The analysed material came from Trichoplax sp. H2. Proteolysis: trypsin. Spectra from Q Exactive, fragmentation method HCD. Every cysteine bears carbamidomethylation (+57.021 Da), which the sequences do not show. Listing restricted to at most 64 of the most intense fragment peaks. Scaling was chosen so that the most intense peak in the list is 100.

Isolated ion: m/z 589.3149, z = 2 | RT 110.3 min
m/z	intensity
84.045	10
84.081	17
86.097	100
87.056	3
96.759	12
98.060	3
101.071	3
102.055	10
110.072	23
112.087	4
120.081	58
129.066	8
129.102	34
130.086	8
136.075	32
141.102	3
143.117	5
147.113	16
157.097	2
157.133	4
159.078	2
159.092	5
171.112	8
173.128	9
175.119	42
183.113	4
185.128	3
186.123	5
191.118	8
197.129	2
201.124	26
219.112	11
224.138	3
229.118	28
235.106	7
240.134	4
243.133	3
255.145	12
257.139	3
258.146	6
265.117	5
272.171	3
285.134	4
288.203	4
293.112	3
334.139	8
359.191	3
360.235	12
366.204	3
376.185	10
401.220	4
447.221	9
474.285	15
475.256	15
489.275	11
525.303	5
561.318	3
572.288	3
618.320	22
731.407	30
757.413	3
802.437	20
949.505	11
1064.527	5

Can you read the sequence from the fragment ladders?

The uncharged mass of the precursor at m/z 589.3149 (2+) is 1176.615 Da.

Beginning at water plus a proton (19.018), read the y ions from the C-terminus:
y1 175.119: +156.101 = R
y3 360.235: +185.116 = a gap, perhaps G + K
y4 489.275: +129.040 = E
y5 618.320: +129.045 = E
y6 731.407: +113.087 = L/I
y7 802.437: +71.030 = A
y8 949.505: +147.068 = F
y9 1064.527: +115.022 = D
End of the y ladder to MH+: 113.10 = L/I

With a proton (1.007) as the starting point, the b ladder from the N-terminus reads:
b2 229.118: +228.111 = a gap, perhaps D + L/I, or E + V, or M + P
b3 376.185: +147.067 = F
b4 447.221: +71.036 = A

What the steps support is LDFALEE(185.116 Da)R; they leave the rest open. L is written for L/I.

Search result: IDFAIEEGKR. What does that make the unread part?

GK accounts for the 185.116 gap (calc. 185.116).
Peptide mass: 1176.614 Da (calculated).

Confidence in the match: 0.99
Peaks accounted for: 175.12 y1, 360.24 y3, 489.28 y4, 618.32 y5, 731.41 y6, 366.20 y6++, 802.44 y7, 949.51 y8, 475.26 y8++, 1064.53 y9, 229.12 b2, 376.19 b3, 447.22 b4, 201.12 a2, 157.13 int. AI-CO, 185.13 int. AI, 186.12 int. GK, 191.12 int. FA-CO, 219.11 int. FA, 243.13 int. IE, 334.14 int. DFA, 84.05 Imm-E-H2O, 84.08 Imm-K-NH3, 86.10 Imm-L/I, 102.06 Imm-E, 112.09 Imm-R-NH3, 120.08 Imm-F